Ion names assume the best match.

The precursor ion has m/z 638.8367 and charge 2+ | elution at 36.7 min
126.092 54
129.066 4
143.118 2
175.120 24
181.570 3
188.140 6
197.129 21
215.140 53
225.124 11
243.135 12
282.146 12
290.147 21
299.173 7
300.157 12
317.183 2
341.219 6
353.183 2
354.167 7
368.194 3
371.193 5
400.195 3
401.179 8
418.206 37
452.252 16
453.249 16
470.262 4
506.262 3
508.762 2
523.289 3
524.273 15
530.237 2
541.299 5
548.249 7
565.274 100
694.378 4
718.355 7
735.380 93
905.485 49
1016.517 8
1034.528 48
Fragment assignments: 175.120 = y1 +R | 290.147 = y2 +D | 418.206 = y3 +Q | 565.274 = y4 +F | 735.380 = y5 +K(ac) | 368.194 = y5^2 | 905.485 = y6 +K(ac) | 453.249 = y6^2 | 1034.528 = y7 +E | 243.135 = b2 +EL | 400.195 = y3-H2O | 401.179 = y3-NH3 | 548.249 = y4-NH3 | 718.355 = y5-NH3 | 1016.517 = y7-H2O | 508.762 = y7-H2O^2 | 225.124 = b2-H2O | 354.167 = b3-H2O | 524.273 = b4-H2O | 694.378 = b5-H2O | 215.140 = a2 | 282.146 = int(EK(ac)-H2O) | 300.157 = int(EK(ac)) | 341.219 = int(K(ac)K(ac)) | 452.252 = int(EK(ac)K(ac)-H2O) | 470.262 = int(EK(ac)K(ac)) | 126.092 = imm. K(ac)-NH3 | 143.118 = imm. K(ac)
Top hit: ELEK(ac)K(ac)FQDR - high
Mods: acetylation on K4 and acetylation on K5
Molecular formula: C56H89N15O19
Monoisotopic mass: 1275.6459 Da
Precursor error: +10.1 ppm
Protein: Small ribosomal subunit protein eS7A (RPS7A, P26786)
Organism: Saccharomyces cerevisiae
Precursor neutral mass: 1275.659 Da
Order not shown by the fragments: E1-L2

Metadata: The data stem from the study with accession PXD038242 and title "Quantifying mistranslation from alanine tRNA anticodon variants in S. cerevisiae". The biological material was derived from Saccharomyces cerevisiae. The sample: material: cells; medium: medium lacking leucine and uracil. The proteins were cleaved with trypsin. Acquisition details: instrument Orbitrap Eclipse, fragmentation HCD.